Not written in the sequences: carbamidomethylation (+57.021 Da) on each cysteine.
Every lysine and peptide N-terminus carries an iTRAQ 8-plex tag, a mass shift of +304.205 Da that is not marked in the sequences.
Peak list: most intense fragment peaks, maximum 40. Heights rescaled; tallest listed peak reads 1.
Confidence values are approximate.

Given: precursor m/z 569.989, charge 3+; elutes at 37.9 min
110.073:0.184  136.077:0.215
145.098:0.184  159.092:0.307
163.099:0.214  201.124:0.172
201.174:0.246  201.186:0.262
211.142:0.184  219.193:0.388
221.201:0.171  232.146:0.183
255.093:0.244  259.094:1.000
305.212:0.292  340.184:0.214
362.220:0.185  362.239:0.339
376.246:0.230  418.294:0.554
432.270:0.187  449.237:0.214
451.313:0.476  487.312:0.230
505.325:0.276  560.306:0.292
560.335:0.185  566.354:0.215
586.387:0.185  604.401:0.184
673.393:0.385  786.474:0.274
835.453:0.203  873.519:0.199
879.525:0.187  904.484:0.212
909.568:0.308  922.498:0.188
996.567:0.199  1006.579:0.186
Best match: GPTFQSLLQLSGR - very high
Mods: only the fixed ones
Chemical formula: C69[13C]7H126N21[15N]O22
Bonds covered: 6 of 12
Precursor neutral mass: 1706.945 Da
Order not fixed by the main ion series: P2-T3, F4-Q5, Q9-R13
Assigned peaks: 305.21 is cleaved tag, 362.24 is b1, 560.31 is y5, 560.34 is b3, 673.39 is y6, 786.47 is y7, 835.45 is b5, 873.52 is y8, 904.48 is b6-18, 922.50 is b6

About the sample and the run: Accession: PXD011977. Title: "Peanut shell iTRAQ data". Taxonomy: Arachis hypogaea. The sample: run type: fraction series; material: shell; extract: high-pH reversed-phase peptide fraction; itraq channels: mixed treatment conditions. Protein cleavage by trypsin. The mass spectrometer used for acquisition was TripleTOF 5600.